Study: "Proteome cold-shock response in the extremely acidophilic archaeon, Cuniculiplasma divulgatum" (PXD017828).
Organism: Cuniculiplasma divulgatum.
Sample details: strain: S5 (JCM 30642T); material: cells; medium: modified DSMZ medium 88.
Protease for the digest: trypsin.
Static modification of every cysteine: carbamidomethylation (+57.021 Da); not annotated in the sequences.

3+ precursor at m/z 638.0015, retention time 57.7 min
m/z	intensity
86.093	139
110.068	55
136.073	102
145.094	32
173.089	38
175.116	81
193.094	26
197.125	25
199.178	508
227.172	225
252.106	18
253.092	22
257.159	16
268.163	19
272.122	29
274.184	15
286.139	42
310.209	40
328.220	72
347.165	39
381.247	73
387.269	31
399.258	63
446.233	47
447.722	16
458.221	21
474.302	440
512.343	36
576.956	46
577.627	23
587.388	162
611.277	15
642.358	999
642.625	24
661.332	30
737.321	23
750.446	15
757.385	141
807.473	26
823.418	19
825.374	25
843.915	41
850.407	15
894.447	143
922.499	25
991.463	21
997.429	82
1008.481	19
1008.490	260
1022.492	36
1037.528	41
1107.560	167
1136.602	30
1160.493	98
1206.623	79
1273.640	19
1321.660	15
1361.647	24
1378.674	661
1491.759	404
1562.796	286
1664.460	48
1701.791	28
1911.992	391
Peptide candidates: unassigned